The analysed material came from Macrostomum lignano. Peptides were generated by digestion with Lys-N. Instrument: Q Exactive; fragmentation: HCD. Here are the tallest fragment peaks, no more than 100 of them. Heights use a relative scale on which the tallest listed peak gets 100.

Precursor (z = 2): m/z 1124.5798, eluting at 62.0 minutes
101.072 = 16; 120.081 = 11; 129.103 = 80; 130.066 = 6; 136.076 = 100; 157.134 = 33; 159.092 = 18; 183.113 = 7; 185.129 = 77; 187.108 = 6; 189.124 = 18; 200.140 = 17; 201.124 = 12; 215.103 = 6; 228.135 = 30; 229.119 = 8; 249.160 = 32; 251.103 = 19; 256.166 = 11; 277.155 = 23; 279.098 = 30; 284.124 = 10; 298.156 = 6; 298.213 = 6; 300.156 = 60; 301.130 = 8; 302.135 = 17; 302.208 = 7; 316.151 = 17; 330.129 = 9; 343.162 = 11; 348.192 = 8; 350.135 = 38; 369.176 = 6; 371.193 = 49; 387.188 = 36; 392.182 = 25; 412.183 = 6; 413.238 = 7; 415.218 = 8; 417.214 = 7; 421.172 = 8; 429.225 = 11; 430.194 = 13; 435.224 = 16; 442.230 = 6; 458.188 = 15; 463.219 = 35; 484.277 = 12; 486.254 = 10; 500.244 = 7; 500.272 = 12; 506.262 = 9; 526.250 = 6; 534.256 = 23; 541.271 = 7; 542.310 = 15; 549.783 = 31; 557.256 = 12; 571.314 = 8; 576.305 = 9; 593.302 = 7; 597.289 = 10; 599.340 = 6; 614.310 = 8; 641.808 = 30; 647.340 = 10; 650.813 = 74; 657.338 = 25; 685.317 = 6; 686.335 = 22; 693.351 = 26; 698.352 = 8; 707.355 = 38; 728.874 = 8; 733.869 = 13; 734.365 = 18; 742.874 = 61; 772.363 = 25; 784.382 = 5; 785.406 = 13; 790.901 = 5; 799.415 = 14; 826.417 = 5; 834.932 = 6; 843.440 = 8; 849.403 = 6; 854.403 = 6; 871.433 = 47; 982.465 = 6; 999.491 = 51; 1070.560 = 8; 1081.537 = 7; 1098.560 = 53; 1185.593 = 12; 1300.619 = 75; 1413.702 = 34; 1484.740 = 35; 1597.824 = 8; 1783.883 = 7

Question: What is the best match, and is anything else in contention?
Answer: {"KWNLDDVQVSDIALADYIAV": "very strong"}

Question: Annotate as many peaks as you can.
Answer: immonium Y (136.08); int IA (185.13); b11 (1300.62); b11++ (650.81); b13++ (742.87); int DIA (300.16); b9 (1098.56); b8 (999.49); int ALAD (371.19); b7 (871.43); int ADY (350.14); b12++ (707.36); int SDIA (387.19); int LADY (463.22); b13 (1484.74); b12 (1413.70); int IA-CO (157.13); int YI-CO (249.16); int NL (228.14); int DY (279.10); b11-H2O++ (641.81); b6 (772.36); int DYI (392.18); b5 (657.34); int YI (277.16); int DY-CO (251.10); b13-NH3++ (734.37); immonium W (159.09); y2 (189.12); int NL-CO (200.14); int VSD (302.14); int SDI (316.15); immonium Q (101.07); b4 (542.31); int NLDD (458.19); b14++ (799.42); b13-H2O++ (733.87); int QVSD (430.19); b10 (1185.59); int LD-CO (201.12); int NLD (343.16); int ALA (256.17); b3 (429.23); int VSD-H2O (284.12); int DDV (330.13); a9 (1070.56); int LD (229.12); b14 (1597.82); int VSDI (415.22); int YIA (348.19); int WN (301.13); b12-H2O++ (698.35); a7 (843.44); b10++ (593.30); int DIAL (413.24); b9-NH3 (1081.54); b16 (1783.88); y3 (302.21); b15++ (834.93); b7-NH3 (854.40); int VS (187.11); b2-NH3 (298.16); b8-NH3 (982.47); int DV (215.10); int IAL (298.21); int DVQV (442.23); b14-NH3++ (790.90); b15-NH3++ (826.42)

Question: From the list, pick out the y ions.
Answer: y2 and y3.

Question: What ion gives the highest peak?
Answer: Peak m/z 136.076 -> immonium Y: the immonium ion of tyrosine.